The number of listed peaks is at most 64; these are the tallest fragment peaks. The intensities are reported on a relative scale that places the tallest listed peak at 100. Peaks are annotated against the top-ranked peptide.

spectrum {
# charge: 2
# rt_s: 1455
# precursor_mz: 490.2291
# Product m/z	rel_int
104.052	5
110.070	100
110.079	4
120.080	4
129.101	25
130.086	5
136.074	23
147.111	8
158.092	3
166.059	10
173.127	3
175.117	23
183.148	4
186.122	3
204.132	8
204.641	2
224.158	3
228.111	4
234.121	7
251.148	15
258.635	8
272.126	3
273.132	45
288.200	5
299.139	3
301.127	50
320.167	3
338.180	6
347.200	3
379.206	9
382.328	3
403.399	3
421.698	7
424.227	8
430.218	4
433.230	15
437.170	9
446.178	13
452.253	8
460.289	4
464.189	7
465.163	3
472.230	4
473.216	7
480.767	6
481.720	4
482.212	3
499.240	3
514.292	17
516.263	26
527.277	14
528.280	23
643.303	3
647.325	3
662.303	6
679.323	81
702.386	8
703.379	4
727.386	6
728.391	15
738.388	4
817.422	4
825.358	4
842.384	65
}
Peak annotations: 175.117 y(1) | 379.206 y(3) | 516.263 y(4) | 258.635 y(4)^2 | 679.323 y(5) | 842.384 y(6) | 421.698 y(6)^2 | 301.127 b(2) | 464.189 b(3) | 158.092 y(1)-NH3 | 499.240 y(4)-NH3 | 662.303 y(5)-NH3 | 825.358 y(6)-NH3 | 446.178 b(3)-H2O | 273.132 a(2) | 110.070 H immonium | 120.080 F immonium | 136.074 Y immonium
Hits:
1) HYYHGFR	confident
Formula: C47H58N14O10; Calculated mass: 978.4460 Da; Explained intensity: 60%; Bonds covered: 5 of 6; Source protein: Mitochondrial proton/calcium exchanger protein (LETM1, O95202); Residues whose order the peaks leave open: G5-F6

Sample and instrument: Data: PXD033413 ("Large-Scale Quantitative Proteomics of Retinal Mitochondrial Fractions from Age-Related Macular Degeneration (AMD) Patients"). Organism of origin: Homo sapiens. Sample details: material: retinal pigment epithelium, organelle-enriched fraction; clinical group: early AMD (Minnesota Grading System stage 2). For digestion, trypsin was used. The experiment used Orbitrap Fusion Lumos as its mass spectrometer.